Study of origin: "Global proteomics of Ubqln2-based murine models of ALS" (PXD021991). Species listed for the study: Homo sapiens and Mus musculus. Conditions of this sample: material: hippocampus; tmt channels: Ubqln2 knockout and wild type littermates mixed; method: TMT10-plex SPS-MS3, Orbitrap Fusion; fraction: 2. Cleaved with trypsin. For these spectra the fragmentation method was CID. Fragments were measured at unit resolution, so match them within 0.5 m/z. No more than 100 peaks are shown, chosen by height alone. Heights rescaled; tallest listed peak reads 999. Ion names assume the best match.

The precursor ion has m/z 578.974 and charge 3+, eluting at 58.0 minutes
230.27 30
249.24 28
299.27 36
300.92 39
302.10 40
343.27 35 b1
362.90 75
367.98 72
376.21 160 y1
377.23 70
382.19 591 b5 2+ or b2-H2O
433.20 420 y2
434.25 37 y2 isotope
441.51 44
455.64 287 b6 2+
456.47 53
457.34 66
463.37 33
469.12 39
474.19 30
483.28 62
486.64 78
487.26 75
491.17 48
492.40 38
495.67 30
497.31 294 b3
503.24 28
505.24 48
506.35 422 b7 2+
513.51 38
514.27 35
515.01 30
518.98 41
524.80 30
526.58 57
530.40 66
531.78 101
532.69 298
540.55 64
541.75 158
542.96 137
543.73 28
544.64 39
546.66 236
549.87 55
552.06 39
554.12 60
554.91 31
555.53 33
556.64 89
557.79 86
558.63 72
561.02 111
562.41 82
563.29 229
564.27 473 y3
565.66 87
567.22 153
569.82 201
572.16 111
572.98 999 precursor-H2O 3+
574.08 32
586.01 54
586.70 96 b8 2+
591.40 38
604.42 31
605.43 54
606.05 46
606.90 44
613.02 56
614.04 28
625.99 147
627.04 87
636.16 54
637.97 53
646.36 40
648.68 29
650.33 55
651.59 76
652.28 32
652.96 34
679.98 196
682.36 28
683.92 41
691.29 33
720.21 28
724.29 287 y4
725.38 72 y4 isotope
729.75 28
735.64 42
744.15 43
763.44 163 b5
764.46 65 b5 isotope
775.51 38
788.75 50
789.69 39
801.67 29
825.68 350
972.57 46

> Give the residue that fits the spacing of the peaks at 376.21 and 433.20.
That is a gap of 56.99, so it matches glycine (G) (residue mass 57.02).

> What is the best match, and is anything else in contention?
[+229.1629]-IGPEHFTC[+57.0215]MGK[+229.1629]
Certainty: confident, 99%
Alternative assignments: none

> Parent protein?
DNA topoisomerase 3-beta-1 (Top3b, Q9Z321, Mus musculus), residues 435 to 445.

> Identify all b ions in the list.
b1, b3, b5, b6, b7 and b8.